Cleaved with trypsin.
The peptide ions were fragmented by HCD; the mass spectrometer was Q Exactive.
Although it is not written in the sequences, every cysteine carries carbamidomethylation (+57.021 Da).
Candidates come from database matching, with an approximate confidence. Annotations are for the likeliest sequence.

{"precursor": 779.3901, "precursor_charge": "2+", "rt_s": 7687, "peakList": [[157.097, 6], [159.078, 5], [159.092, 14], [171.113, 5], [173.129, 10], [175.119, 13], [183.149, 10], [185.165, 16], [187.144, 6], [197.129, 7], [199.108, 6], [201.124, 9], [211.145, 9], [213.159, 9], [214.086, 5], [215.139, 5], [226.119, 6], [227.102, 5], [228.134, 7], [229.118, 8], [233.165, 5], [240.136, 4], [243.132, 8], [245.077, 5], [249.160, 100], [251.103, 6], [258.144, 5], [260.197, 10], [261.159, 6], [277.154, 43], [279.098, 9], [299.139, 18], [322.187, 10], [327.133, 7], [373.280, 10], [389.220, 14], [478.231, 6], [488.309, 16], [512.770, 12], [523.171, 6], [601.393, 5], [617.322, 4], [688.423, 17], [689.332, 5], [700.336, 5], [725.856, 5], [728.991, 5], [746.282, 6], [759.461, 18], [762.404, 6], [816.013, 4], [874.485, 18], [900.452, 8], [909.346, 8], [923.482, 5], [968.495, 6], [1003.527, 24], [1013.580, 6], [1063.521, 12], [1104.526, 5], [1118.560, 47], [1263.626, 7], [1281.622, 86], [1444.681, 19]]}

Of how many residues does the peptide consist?
Peptide length = 13 residues.

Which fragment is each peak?
y2 +LK 260.197
y3 +I 373.280
y4 +D 488.309
y5 +L 601.393
y6 +S 688.423
y7 +A 759.461
y8 +D 874.485
y9 +E 1003.527
y10 +D 1118.560
y11 +Y 1281.622
y12 +Y 1444.681
b2 +IY 277.154
a2 249.160
int. SL-CO 173.129
int. SL 201.124
int. LD 229.118
int. DE 245.077
int. YD-CO 251.103
int. YD 279.098
int. YY-CO 299.139
int. YY 327.133

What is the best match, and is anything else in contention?
IYYDEDASLDILK, 99%

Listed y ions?
y2, y3, y4, y5, y6, y7, y8, y9, y10, y11 and y12.

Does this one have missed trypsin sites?
There are none.